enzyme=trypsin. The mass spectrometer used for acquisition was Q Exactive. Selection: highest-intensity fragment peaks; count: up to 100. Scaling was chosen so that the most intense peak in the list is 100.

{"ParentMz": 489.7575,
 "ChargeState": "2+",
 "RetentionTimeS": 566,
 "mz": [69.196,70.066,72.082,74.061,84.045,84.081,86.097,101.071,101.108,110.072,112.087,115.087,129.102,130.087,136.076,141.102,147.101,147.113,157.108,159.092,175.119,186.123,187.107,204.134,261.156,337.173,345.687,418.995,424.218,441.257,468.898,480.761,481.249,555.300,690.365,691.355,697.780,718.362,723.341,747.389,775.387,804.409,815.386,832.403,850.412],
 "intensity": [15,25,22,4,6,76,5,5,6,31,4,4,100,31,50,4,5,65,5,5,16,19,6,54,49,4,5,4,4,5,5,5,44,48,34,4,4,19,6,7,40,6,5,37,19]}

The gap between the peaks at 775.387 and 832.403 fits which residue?
Spacing 57.016 -> glycine (G), residue mass 57.021.

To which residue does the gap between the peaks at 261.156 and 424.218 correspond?
Observed difference: 163.062. Matching residue: tyrosine (Y). Residue mass: 163.063.

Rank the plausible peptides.
- RVGAGNYGGK 99%

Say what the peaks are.
mz,ion
147.113,y_1
204.134,y_2
261.156,y_3
424.218,y_4
723.341,y_8
441.257,b_5
555.300,b_6
718.362,b_7
775.387,b_8
832.403,b_9
129.102,y_1-H2O
130.087,y_1-NH3
186.123,y_2-H2O
187.107,y_2-NH3
815.386,b_9-NH3
690.365,a_7
747.389,a_8
804.409,a_9
481.249,precursor-NH3 2+
72.082,imm. V
84.081,imm. K-NH3
101.108,imm. K
112.087,imm. R-NH3
136.076,imm. Y

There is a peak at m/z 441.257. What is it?
m/z 441.257: b_5, the first 5 residues (RVGAG), charge 1+.

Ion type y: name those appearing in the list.
y1, y2, y3, y4 and y8.